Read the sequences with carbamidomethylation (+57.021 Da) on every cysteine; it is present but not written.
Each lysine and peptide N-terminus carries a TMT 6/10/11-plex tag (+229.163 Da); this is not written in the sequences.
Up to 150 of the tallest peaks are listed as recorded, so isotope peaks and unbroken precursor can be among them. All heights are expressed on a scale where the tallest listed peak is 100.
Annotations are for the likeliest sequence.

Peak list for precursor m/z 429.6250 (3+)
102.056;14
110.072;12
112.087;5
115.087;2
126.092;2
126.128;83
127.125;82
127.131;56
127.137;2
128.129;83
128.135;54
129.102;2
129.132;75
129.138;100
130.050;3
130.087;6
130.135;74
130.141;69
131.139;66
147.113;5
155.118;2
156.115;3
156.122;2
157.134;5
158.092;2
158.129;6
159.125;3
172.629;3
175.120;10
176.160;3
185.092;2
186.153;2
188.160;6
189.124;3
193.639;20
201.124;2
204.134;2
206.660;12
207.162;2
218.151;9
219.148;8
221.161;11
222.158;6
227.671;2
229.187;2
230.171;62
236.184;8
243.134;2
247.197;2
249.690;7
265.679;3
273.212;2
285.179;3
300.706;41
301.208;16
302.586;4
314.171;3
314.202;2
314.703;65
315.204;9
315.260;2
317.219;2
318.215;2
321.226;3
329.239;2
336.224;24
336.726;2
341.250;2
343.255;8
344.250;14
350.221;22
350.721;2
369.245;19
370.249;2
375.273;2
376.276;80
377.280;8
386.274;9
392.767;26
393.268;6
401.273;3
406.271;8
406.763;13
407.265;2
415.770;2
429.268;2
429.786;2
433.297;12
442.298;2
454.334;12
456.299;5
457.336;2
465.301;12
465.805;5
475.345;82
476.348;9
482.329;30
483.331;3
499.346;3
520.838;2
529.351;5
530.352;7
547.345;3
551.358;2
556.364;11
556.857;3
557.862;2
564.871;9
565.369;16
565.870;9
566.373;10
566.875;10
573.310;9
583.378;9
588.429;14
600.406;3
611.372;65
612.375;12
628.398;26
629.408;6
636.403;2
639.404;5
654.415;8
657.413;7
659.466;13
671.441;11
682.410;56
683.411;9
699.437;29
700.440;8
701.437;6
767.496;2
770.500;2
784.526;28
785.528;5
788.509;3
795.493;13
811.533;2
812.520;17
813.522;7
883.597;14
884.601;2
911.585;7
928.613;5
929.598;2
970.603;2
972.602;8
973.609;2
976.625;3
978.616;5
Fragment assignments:
- 376.276: y1 +K
- 475.345: y2 +V
- 588.429: y3 +I
- 659.466: y4 +A
- 788.509: y5 +E
- 386.274: b1 +R
- 193.639: b1^2
- 628.398: b3 +IE
- 314.703: b3^2
- 699.437: b4 +A
- 350.221: b4^2
- 812.520: b5 +I
- 406.763: b5^2
- 911.585: b6 +V
- 456.299: b6^2
- 457.336: y2-H2O
- 770.500: y5-H2O
- 442.298: y6-H2O^2
- 482.329: b2-NH3
- 611.372: b3-NH3
- 682.410: b4-NH3
- 795.493: b5-NH3
- 600.406: a3
- 671.441: a4
- 784.526: a5
- 883.597: a6
- 243.134: internal-IE
- 314.171: internal-IEA
- 102.056: immonium E
- 112.087: immonium R-NH3
- 230.171: intact tag
- 126.128: tag reporter
- 127.125: tag reporter
- 127.131: tag reporter
- 127.137: tag reporter
- 128.129: tag reporter
- 128.135: tag reporter
- 129.132: tag reporter
- 129.138: tag reporter
- 130.135: tag reporter
- 130.141: tag reporter
- 131.139: tag reporter
- 315.204: b3^2 13C
- 350.721: b4^2 13C
- 377.280: y1 13C
- 407.265: b5^2 13C
- 476.348: y2 13C
- 483.331: b2-NH3 13C
- 612.375: b3-NH3 13C
- 629.408: b3 13C
- 683.411: b4-NH3 13C
- 700.440: b4 13C
- 785.528: a5 13C
- 813.522: b5 13C
- 884.601: a6 13C
Proposed peptide: RIEAIVK 0.99
Chemical formula: C53[13C]8H109N13[15N]2O14 | Monoisotopic mass: 1285.8488 Da | Precursor mass error: +3.4 ppm | Explained intensity: 73% | Observed mass: 1285.853 Da

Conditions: The material is from Mus musculus. Sample conditions: material: skeletal muscle. The digesting enzyme was trypsin. The peptides were measured on Q Exactive HF.